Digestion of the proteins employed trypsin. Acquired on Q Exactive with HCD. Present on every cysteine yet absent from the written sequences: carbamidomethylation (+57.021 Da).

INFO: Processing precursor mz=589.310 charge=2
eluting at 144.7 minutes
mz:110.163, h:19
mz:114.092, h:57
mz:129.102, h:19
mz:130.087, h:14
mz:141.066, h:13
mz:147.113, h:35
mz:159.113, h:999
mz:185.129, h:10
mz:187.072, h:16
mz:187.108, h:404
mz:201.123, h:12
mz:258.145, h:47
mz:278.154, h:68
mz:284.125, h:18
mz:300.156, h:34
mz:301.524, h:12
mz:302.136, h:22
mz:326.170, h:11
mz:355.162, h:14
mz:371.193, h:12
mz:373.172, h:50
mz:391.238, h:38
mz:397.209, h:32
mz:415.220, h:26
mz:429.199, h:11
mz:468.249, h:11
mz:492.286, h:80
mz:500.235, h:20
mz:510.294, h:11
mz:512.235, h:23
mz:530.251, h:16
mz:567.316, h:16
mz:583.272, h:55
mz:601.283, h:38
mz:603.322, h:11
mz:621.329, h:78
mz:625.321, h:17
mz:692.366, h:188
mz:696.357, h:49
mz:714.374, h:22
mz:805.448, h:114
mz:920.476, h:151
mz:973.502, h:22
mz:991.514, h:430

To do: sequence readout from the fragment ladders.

The precursor has m/z 589.310 and charge 2+, which gives a neutral mass of 1176.605 Da.

Starting from water plus a proton (19.018), the y series reads from the C-terminus:
y1 147.113: +128.095 = K
y2 278.154: +131.041 = M
y3 391.238: +113.084 = L/I
y4 492.286: +101.048 = T
y5 621.329: +129.043 = E
y6 692.366: +71.037 = A
y7 805.448: +113.082 = L/I
y8 920.476: +115.028 = D
y9 991.514: +71.038 = A
MH+ - last y ion: 186.10 = perhaps W, or S + V (order unknown)

Start at 1.007 (a proton) and follow the b series from the N-terminus:
b2 187.108: +186.101 = perhaps S + V (order unknown)
b3 258.145: +71.037 = A
b4 373.172: +115.027 = D

Reading, N- to C-terminus: <gap 186.101>ADLAETLMK (unresolved stretches are given as masses). L = Leu or Ile.

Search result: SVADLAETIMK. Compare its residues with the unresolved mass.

186.101: SV, 186.100 by calculation
Its calculated mass is 1176.606 Da, and the precursor gives 1176.605.

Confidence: 99%
Peak annotations:
y1: 147.113
y2: 278.154
y3: 391.238
y4: 492.286
y5: 621.329
y6: 692.366
y7: 805.448
y8: 920.476
y9: 991.514
b2: 187.108
b3: 258.145
b4: 373.172
y1-H2O: 129.102
y1-NH3: 130.087
y5-H2O: 603.322
y9-H2O: 973.502
b4-H2O: 355.162
b5-H2O: 468.249
a2: 159.113
int. LA: 185.129
int. AD: 187.072
int. AET-H2O: 284.125
int. ADL: 300.156
int. AET: 302.136
int. ADLA: 371.193
int. LAET: 415.220
int. DLAE: 429.199